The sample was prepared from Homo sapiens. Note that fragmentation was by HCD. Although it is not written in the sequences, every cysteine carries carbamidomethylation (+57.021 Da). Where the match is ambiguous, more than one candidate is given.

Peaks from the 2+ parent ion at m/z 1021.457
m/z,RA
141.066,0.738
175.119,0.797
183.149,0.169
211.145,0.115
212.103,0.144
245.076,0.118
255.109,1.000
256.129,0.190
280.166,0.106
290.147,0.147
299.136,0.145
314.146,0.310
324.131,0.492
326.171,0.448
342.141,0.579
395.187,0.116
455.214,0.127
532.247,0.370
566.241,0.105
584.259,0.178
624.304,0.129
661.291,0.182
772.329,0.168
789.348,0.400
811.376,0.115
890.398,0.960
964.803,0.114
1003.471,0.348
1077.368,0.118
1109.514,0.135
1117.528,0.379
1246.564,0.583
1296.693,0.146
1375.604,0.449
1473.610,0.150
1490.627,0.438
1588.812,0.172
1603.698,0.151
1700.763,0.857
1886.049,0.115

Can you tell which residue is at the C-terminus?
Arginine, R.

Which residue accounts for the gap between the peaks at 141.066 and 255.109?
Observed difference: 114.043. Matching residue: asparagine (N). Residue mass: 114.043.

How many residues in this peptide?
It contains 17 residues.

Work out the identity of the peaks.
ion	m/z
y1	175.119
y2	290.147
y4	532.247
y5	661.291
y6	789.348
y7	890.398
y8	1003.471
y9	1117.528
y10	1246.564
y11	1375.604
y12	1490.627
y14	1700.763
b1	141.066
b2	255.109
b3	342.141
y6-NH3	772.329
y12-NH3	1473.610
b3-H2O	324.131
a3	314.146
PL-CO internal	183.149
PL internal	211.145
DE internal	245.076
NSP internal	299.136
PLD internal	326.171
PLDE internal	455.214
PLDEE internal	584.259

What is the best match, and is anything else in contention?
(carb)-PNSPLDEENLTQENQDR
ID confidence: 99%
Runners-up: none